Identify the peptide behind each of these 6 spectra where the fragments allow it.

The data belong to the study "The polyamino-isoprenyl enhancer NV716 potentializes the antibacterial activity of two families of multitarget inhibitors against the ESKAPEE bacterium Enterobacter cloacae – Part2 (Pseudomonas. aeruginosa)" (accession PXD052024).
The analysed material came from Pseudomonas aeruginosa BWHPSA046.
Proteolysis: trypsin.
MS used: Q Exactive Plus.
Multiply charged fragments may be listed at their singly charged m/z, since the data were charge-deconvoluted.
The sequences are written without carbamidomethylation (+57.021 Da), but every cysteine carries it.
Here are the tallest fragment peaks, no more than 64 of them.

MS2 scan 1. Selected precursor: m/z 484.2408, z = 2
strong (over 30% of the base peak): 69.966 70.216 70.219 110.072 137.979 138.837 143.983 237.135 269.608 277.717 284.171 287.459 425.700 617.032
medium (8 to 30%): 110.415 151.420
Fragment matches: 284.171 y2, 237.135 b2, 425.700 y7-H2O++, 110.072 immonium H
Proposed sequence: VHQGFDHK
Confidence in the match: 90%
Alternatives: n/a
Mods: none; Calculated monoisotopic mass: 966.4672 Da; From protein: Phosphoenolpyruvate synthase (ppsA, Q02KR1)

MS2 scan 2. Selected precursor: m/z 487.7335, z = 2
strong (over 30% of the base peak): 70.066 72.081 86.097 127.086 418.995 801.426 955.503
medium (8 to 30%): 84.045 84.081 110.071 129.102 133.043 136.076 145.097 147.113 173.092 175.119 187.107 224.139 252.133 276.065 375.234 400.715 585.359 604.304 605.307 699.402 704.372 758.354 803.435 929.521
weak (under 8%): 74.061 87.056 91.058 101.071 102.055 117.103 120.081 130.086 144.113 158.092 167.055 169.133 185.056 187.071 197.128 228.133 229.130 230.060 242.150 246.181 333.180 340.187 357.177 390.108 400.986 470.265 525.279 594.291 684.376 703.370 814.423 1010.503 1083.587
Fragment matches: 147.113 y1, 246.181 y2, 585.359 y5, 699.402 y6, 814.423 y7, 276.065 b2, 390.108 b3, 129.102 y1-H2O, 130.086 y1-NH3, 133.043 a1, 340.187 internal-PEI, 70.066 immonium P, 72.081 immonium V, 84.045 immonium E-H2O, 84.081 immonium K-NH3, 86.097 immonium L/I, 87.056 immonium N, 102.055 immonium E
Proposed sequence: CDNPEIVK
Confidence in the match: 99%
Alternatives: n/a
Mods: only the fixed ones; Calculated monoisotopic mass: 973.4539 Da; From protein: Probable malate:quinone oxidoreductase 2 (mqo2, Q9HVF1)

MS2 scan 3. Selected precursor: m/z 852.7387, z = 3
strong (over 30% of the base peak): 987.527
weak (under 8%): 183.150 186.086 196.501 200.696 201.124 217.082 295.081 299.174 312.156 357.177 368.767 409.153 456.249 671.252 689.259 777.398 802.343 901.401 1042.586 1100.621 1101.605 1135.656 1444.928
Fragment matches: 777.398 y6, 987.527 y8, 1100.621 y9, 689.259 b6, 802.343 b7, 901.401 b8, 312.156 b3-H2O, 671.252 b6-H2O, 201.124 a2, 217.082 internal-TD, 409.153 internal-NFM[+15.9949]
Proposed sequence: EVTDEDIVNFM[+15.9949]M[+15.9949]IPLCLETVR
Confidence in the match: 90%
Alternatives: n/a
Mods: oxidation on M11 and oxidation on M12; Calculated monoisotopic mass: 2555.1957 Da; From protein: Fatty acid oxidation complex subunit alpha (fadB, Q9HZJ2)

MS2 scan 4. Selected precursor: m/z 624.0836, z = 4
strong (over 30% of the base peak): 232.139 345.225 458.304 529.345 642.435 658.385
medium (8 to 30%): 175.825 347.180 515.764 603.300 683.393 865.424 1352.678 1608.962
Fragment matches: 232.139 y2, 345.225 y3, 458.304 y4, 529.345 y5
Proposed sequence: DLSQAIGQPLSDDPSRRQALIGR
Confidence in the match: 60%
Alternatives: n/a

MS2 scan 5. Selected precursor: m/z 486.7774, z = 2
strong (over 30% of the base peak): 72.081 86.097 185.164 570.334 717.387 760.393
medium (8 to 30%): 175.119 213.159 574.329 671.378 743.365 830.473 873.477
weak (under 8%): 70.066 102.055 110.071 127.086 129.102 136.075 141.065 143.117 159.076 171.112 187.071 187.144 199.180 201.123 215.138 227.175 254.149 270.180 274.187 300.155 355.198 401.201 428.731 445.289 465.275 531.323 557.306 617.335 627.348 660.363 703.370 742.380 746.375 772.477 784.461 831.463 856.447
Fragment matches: 175.119 y1, 274.187 y2, 703.370 y6, 760.393 y7, 873.477 y8, 213.159 b2, 270.180 b3, 742.380 y7-H2O, 743.365 y7-NH3, 856.447 y8-NH3, 428.731 y8-NH3++, 185.164 a2, 143.117 internal-LG-CO, 159.076 internal-GE-CO, 171.112 internal-LG, 187.071 internal-GE, 72.081 immonium V, 86.097 immonium L/I, 102.055 immonium E
Proposed sequence: VLGDKGEVR
Confidence in the match: 99%
Alternatives: n/a
Mods: none; Calculated monoisotopic mass: 971.5400 Da; From protein: TetR/AcrR family transcriptional regulator (DY940_17155, A0ABD7K178)

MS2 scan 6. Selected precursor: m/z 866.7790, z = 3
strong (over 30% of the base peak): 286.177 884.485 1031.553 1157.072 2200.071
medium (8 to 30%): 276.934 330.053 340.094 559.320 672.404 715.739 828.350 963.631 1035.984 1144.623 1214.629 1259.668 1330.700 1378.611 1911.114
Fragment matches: 559.320 y5, 672.404 y6, 884.485 y8, 1031.553 y9, 1259.668 y11, 1330.700 y12, 2200.071 y19, 1157.072 y20++, 286.177 b3
Proposed sequence: TAILNNLEFDHADIFPDLAAIER
Confidence in the match: 90%
Alternatives: n/a
Mods: none; Calculated monoisotopic mass: 2597.3126 Da